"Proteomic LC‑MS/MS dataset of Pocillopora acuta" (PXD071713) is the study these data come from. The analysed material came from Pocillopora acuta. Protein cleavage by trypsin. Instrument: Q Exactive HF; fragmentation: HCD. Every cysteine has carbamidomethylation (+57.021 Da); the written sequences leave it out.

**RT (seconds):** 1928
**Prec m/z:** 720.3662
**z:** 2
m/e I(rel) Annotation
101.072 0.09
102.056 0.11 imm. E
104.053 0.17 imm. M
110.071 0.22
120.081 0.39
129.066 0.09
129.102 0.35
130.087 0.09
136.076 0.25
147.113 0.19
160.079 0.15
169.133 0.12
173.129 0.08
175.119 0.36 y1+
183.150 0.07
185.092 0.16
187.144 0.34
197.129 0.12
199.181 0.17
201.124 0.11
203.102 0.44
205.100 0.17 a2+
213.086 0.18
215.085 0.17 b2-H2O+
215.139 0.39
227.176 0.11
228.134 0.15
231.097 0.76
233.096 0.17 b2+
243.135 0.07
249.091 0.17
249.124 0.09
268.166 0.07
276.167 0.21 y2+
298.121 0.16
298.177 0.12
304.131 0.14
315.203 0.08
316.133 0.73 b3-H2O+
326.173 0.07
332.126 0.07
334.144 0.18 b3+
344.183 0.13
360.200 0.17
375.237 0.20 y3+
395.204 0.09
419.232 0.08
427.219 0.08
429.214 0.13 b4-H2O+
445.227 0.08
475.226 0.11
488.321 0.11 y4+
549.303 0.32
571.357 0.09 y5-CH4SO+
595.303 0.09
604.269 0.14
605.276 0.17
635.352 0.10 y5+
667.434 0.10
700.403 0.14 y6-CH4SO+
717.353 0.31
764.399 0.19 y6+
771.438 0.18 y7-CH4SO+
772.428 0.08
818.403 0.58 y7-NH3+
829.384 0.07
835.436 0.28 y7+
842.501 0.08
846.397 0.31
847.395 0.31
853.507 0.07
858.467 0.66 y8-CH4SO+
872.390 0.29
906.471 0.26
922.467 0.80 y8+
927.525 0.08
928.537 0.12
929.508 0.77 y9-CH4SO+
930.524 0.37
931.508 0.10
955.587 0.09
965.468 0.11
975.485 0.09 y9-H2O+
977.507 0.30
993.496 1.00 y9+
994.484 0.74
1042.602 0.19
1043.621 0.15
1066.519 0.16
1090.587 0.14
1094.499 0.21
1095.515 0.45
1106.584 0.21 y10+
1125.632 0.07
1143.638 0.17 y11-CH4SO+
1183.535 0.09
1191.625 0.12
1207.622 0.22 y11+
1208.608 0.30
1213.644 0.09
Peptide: MTTLASAEM(ox)IVTR
Confidence in the match: confident
Other contenders: n/a
Mass error: +1.3 ppm; Backbone bonds with an ion: 11 of 12; Measured neutral mass: 1438.718 Da; Residues the ladder does not order: M1-T2